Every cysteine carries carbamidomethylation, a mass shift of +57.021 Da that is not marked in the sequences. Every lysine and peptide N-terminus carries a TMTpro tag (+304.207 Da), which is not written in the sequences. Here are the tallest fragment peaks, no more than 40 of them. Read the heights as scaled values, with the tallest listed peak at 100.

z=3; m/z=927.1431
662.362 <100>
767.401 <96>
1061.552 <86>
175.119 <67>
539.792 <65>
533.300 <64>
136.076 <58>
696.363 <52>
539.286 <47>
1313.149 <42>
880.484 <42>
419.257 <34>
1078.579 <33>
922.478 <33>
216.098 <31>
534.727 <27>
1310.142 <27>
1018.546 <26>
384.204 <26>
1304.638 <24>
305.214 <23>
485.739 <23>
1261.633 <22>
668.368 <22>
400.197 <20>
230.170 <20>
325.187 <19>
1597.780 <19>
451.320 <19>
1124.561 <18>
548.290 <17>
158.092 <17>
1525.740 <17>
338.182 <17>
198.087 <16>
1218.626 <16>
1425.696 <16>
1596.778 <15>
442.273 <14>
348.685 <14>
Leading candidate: NNYALNTAATYAEPYRPVQYR, probable, 90%
Formula: C119[13C]7H188N32[15N]2O37 | Calculated mass: 2778.4050 Da | Error: +0.9 ppm | Matched intensity: 68% | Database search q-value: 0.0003 | From protein: Plakophilin 4 (Pkp4, F1M2K6) | Taxon: Rattus norvegicus | Residues whose order the peaks leave open: N6-E13, P14-R16, P17-Q19
Matched peaks: 662.362 y5+, 767.401 b4+, 1061.552 y8-NH3+, 175.119 y1+, 539.792 y8++, 533.300 b2+, 136.076 Y immonium, 696.363 b3+, 880.484 b5+, 419.257 b1+, 1078.579 y8+, 216.098 int(NT), 305.214 tag ion, 1261.633 y10-NH3+, 668.368 a3+, 325.187 int(PVQ), 1597.780 y13-NH3+ isotope, 158.092 y1-NH3+, 1525.740 y12-NH3+, 338.182 y2+, 198.087 int(NT-H2O), 1596.778 y13-NH3+

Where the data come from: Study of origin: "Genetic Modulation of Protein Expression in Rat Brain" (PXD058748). Organism: Rattus norvegicus. Conditions of this sample: material: whole brain. Digestion of the proteins employed trypsin. Spectra from Orbitrap Fusion, fragmentation method HCD.